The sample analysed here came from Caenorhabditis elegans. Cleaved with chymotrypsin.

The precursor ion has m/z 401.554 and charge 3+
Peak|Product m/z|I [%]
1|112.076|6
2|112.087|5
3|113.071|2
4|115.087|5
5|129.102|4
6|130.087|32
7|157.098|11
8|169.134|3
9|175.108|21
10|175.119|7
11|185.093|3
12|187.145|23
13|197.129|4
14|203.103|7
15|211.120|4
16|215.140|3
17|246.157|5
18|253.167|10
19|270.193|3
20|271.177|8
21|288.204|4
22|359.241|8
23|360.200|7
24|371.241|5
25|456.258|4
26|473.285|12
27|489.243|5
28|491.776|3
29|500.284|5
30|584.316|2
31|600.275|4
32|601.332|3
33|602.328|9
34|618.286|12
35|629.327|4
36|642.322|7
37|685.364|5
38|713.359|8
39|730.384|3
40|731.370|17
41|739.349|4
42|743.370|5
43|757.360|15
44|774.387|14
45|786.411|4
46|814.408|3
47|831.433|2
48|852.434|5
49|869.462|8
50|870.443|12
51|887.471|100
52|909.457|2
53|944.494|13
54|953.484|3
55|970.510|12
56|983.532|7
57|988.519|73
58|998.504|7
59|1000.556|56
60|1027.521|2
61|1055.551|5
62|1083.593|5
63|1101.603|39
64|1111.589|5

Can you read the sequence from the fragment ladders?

Given a precursor m/z of 401.554 and a charge of 3+, the neutral mass equals 1201.640 Da.

y-ion ladder, read starting at the C-terminus, from H2O plus a proton (19.018):
y2 288.204: +269.186 = a mass that would fit L/I + R
y3 359.241: +71.037 = A
y4 473.285: +114.044 = N
y5 602.328: +129.043 = E
y6 731.370: +129.042 = E
y7 887.471: +156.101 = R
y8 1000.556: +113.085 = L/I
y9 1101.603: +101.047 = T
Between the last y ion and the whole peptide (MH+): 101.04 = T

b ladder, starting at 1.007 for a proton, read from the N-terminus:
b2 203.103: +202.096 = a mass that would fit A + M, or T + T
b? 601.332: +398.229 = an unresolved gap

These steps get as far as TTLREENA[gap 269.186], leaving the gaps open. Mass does not tell L from I, so L stands for either.

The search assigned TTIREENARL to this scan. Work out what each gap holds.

269.186 Da is RL, whose residues add up to 269.185.
Total: 1201.641 Da calculated, 1201.640 Da from the precursor.

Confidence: firm
Annotated peaks:
- 112.087: imm(R-NH3)
- 175.108: a2
- 185.093: b2-H2O
- 187.145: int TI-CO
- 197.129: int TI-H2O
- 203.103: b2
- 215.140: int TI
- 270.193: y2-H2O
- 271.177: y2-NH3
- 288.204: y2
- 359.241: y3
- 371.241: int TIR
- 456.258: y4-NH3
- 473.285: y4
- 491.776: y8-H2O^2+
- 500.284: int TIRE
- 584.316: y5-H2O
- 601.332: b5
- 602.328: y5
- 731.370: y6
- 869.462: y7-H2O
- 870.443: y7-NH3
- 887.471: y7
- 983.532: y8-NH3
- 1000.556: y8
- 1083.593: y9-H2O
- 1101.603: y9